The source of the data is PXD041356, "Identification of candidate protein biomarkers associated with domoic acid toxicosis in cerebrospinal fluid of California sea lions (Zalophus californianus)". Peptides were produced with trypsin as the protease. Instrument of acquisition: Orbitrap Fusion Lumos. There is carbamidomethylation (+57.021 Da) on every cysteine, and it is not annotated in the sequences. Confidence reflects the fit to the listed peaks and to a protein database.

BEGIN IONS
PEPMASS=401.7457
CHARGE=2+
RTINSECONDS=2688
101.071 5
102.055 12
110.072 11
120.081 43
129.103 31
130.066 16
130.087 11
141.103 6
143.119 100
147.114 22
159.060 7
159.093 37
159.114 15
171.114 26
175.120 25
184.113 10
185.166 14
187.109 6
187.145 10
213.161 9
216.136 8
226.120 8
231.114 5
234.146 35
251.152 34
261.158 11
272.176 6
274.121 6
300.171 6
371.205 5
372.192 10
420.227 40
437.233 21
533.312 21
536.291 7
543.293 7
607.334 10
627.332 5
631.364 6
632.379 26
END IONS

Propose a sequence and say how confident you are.
AVVLWSK
Estimated confidence: 99%

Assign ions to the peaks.
129.103 -> y1-H2O; 130.087 -> y1-NH3; 143.119 -> a2; 147.114 -> y1; 159.093 -> imm W; 171.114 -> b2; 185.166 -> int. VL-CO; 213.161 -> int. VL; 216.136 -> y2-H2O; 234.146 -> y2; 272.176 -> int. LW-CO; 274.121 -> int. WS; 300.171 -> int. LW; 420.227 -> y3; 533.312 -> y4; 632.379 -> y5

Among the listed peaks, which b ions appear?
b2.

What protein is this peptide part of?
Contactin-2 (CNTN2, A0A6J2EL89), residues 448 to 454.

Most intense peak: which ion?
For m/z 143.119, the assignment is a2: the first 2 residues (AV), charge 1+, minus CO.

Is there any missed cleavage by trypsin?
None.